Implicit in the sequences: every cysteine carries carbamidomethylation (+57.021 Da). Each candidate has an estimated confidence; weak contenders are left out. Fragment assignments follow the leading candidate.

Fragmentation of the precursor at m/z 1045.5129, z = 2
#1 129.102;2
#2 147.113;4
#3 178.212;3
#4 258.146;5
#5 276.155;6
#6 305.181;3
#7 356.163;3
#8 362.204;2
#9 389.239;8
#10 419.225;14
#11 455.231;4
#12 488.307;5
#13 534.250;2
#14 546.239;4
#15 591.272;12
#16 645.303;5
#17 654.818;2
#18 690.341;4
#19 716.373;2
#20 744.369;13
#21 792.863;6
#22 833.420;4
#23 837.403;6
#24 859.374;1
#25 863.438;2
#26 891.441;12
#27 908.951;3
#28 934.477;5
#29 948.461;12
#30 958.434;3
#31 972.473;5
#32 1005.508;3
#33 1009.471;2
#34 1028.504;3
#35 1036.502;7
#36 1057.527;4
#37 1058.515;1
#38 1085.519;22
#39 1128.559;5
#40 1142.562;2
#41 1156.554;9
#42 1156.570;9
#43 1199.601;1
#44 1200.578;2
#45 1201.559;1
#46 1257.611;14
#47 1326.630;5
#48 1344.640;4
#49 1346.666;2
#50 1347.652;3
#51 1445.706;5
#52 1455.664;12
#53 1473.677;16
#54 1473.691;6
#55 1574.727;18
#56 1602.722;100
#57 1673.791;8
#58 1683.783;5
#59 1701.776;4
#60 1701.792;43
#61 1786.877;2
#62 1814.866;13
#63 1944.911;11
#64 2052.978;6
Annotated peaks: 147.113: y1; 276.155: y2; 389.239: y3; 488.307: y4; 833.420: y7; 934.477: y8; 1005.508: y9; 1142.562: y10; 1199.601: y11; 1346.666: y12; 1445.706: y13; 546.239: b4; 645.303: b5; 744.369: b6; 891.441: b7; 948.461: b8; 1085.519: b9; 1156.554: b10; 1257.611: b11; 1344.640: b12; 1473.677: b13; 1602.722: b14; 1701.792: b15; 1814.866: b16; 972.473: b17++; 129.102: y1-H2O; 258.146: y2-H2O; 534.250: b9-H2O++; 1326.630: b12-H2O; 1455.664: b13-H2O; 792.863: b14-H2O++; 1683.783: b15-H2O; 716.373: a6; 1057.527: a9; 1128.559: a10; 1574.727: a14; 1673.791: a15; 1786.877: a16; 1036.502: parent-H2O++
Peptide: MREEVVFGHATSEEVLEK
Confidence: 99%
Next best: -
Elemental formula: C90H144N24O31S
Calculated monoisotopic mass: 2089.0150 Da
Precursor mass error: -1.8 ppm
Explained intensity: 79%
Species: Trichoplusia ni
Observed mass: 2089.011 Da
Order taken from the database: M1-E4

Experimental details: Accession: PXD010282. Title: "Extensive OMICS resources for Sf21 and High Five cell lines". The study's record names Spodoptera frugiperda and Trichoplusia ni. Recorded for this sample: strain: High Five; material: cells; extract: tryptic peptides, high pH reversed-phase prefractionated; method: MaxQuant Andromeda peak list, HCD FTMS. The proteins were cleaved with trypsin. Charge deconvolution was applied to those fragments whose charge was readable.